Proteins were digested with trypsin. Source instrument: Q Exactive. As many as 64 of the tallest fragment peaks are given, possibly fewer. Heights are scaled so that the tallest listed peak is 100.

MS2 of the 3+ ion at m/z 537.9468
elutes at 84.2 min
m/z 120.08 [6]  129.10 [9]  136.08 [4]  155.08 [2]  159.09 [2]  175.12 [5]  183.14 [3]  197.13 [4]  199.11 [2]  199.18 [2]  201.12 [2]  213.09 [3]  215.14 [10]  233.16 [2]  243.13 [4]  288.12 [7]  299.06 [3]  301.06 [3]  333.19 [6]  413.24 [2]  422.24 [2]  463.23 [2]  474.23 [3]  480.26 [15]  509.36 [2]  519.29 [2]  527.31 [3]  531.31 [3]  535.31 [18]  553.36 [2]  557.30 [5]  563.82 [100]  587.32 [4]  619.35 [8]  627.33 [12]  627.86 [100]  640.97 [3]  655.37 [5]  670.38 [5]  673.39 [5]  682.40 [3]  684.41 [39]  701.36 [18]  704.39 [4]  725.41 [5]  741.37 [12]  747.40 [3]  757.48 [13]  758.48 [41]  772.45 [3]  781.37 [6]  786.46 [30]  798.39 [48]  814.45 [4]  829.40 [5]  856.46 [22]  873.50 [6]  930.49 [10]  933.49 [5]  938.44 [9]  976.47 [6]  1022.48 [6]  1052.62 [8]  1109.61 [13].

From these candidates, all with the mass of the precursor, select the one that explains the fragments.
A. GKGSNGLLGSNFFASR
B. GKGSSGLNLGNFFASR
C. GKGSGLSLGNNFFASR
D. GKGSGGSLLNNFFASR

GKGSSGLNLGNFFASR, labeled B. b and y ions matched in the spectrum: 5 for A, 10 for B, 6 for C and 5 for D.

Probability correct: 99%
Peak annotations: 798.39 (y7) | 701.36 (b8) | 480.26 (y4) | 627.33 (y5) | 741.37 (y6) | 333.19 (y3) | 120.08 (imm. F) | 781.37 (y7-NH3) | 175.12 (y1) | 587.32 (b7) | 814.45 (b9) | 474.23 (b6) | 463.23 (y4-NH3)